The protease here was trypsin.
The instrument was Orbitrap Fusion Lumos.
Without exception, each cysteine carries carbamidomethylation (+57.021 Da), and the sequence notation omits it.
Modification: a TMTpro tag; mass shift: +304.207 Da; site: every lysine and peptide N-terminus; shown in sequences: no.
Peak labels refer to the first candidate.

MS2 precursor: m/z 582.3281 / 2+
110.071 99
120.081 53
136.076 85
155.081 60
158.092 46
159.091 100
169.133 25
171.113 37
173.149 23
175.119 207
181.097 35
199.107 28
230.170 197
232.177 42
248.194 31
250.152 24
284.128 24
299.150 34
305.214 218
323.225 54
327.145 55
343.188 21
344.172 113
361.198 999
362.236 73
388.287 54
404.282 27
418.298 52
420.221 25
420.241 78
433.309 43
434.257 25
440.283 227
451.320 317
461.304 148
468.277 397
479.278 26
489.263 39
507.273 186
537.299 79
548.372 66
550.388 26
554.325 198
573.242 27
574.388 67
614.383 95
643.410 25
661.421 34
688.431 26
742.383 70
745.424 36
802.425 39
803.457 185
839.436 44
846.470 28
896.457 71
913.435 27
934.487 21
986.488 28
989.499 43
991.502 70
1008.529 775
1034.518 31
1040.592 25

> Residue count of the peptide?
It has 7 residues.

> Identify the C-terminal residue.
That is arginine (R).

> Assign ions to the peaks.
175.119: y(1); 361.198: y(2); 802.425: y(6); 362.236: b(1); 461.304: b(2); 574.388: b(3); 688.431: b(4); 803.457: b(5); 158.092: y(1)-NH3; 343.188: y(2)-H2O; 344.172: y(2)-NH3; 573.242: y(4)-NH3; 433.309: a(2); 159.091: Imm-W; 305.214: cleaved tag

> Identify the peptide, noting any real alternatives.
{"GVINDWR": "99%"}

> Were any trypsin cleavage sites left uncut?
It has none.

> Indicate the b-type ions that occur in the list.
b1, b2, b3, b4 and b5.

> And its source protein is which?
Phosducin-like protein (Pdcl, Q9DBX2), residues 61 to 67 (other genes whose proteins hold it: 1).